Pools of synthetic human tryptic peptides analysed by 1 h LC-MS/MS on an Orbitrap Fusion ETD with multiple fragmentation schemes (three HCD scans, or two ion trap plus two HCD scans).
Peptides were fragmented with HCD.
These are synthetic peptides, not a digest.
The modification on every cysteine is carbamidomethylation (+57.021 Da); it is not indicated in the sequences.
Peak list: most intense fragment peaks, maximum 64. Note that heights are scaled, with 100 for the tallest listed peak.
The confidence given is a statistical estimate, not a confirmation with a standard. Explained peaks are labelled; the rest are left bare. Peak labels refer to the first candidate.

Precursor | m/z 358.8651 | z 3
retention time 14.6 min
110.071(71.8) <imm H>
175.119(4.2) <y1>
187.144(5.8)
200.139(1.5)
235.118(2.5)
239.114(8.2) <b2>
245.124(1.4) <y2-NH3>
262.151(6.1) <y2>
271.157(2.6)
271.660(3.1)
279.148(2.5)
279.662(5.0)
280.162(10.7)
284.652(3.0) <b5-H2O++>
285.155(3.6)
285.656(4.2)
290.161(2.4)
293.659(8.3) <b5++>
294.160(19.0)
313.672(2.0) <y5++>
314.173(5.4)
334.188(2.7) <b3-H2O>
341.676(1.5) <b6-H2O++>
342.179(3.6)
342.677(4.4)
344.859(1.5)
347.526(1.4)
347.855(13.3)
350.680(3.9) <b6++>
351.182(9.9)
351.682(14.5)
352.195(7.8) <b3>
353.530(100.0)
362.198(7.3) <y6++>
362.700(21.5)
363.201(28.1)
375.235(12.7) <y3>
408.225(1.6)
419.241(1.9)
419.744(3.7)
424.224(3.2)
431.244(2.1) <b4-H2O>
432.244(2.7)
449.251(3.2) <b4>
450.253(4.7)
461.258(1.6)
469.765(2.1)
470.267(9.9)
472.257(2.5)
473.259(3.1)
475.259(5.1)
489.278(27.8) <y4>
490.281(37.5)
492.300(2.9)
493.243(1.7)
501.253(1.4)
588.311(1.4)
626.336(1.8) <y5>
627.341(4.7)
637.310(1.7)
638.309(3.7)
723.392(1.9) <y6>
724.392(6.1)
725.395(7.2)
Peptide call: HTLPHNLSR
Reliability: very high
Lower-ranked matches: none
Calculated mass: 1073.5730 Da
Neutral mass: 1073.573 Da